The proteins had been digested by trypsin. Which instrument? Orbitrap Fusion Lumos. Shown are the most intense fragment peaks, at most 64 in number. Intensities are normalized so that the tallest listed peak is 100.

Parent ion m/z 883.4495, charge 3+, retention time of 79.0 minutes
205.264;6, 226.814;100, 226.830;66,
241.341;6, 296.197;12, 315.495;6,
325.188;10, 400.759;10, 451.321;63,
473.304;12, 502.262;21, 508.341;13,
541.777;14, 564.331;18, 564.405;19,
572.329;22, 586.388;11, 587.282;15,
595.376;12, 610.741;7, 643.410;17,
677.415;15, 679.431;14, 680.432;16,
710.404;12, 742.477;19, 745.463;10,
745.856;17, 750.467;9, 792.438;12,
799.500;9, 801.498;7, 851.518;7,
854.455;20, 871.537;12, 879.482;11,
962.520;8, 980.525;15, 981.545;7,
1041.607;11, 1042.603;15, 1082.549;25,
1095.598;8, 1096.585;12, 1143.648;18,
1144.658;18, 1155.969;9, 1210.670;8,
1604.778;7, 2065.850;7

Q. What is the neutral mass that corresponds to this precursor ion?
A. 2647.327 Da, where the mass equals 3 times (m/z − 1.00728).

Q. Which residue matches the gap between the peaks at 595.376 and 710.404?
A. The difference is 115.028, which corresponds to aspartate (D), residue mass 115.027.

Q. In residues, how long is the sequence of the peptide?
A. 20 residues long.

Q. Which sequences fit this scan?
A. (tmtpro)-STAIDSTPLNFDPMGSDSGK(tmtpro), 99%

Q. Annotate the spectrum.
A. 451.321 -> y1, 508.341 -> y2, 595.376 -> y3, 710.404 -> y4, 854.455 -> y6, 1082.549 -> y8, 541.777 -> y8++, 564.331 -> b3, 677.415 -> b4, 792.438 -> b5, 879.482 -> b6, 980.525 -> b7, 962.520 -> b7-H2O, 325.188 -> int. PLN, 587.282 -> int. PLNFD

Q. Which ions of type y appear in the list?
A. y1, y2, y3, y4, y6 and y8.

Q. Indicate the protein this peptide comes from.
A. Peptidoglycan-associated lipoprotein (pal, Q6MQ51), residues 38 to 57.

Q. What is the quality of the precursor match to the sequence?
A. That is an error of -1.1 ppm, since the calculated m/z is 883.4505.